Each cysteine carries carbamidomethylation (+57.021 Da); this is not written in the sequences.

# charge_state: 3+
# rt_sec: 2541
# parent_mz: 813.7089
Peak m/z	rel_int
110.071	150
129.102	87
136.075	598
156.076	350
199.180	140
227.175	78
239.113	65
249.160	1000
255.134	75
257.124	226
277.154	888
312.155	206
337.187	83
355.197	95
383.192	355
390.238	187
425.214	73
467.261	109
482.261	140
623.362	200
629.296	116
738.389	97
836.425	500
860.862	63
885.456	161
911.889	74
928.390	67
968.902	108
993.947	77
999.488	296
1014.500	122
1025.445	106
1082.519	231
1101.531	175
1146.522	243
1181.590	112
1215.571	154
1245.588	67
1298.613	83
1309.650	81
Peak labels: 249.160 [a2], 277.154 [b2], 136.075 [imm(Y)], 156.076 [y1], 257.124 [y2], 623.362 [y5], 390.238 [b3], 1101.531 [y9], 885.456 [y7], 1215.571 [y10], 110.071 [imm(H)], 199.180 [internal LL-CO], 1014.500 [y8], 467.261 [y4], 968.902 [y16++], 1025.445 [y17++], 738.389 [y6], 1298.613 [y11-CH4SO], 227.175 [internal LL], 239.113 [y2-H2O], 860.862 [y14++]
Proposed sequence: LYLLDTDNEM(+15.99)NSEFDRPITH (0.99)
Modified residues: oxidation on M10; Precursor mass error: -0.5 ppm; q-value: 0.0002; Neutral mass: 2438.105 Da; Peptide ends: one end was not made by the enzyme; Residues whose order the peaks leave open: L1-Y2, D5-T6, D7-M10, P17-I18

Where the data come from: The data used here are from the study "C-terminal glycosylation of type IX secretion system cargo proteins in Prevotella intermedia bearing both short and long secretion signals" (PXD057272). Sample species: Prevotella intermedia ATCC 25611 = DSM 20706. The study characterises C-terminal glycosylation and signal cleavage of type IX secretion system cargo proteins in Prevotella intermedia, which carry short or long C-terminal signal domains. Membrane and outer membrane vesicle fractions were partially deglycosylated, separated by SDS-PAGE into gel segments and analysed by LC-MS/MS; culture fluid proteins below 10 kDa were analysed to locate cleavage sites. Sample conditions: strain: ATCC 25611; medium: brain-heart infusion and tryptic soy broth with hemin, vitamin K and cysteine; time: 24 h growth. Protease used: trypsin. Spectra were acquired on Orbitrap Fusion Lumos.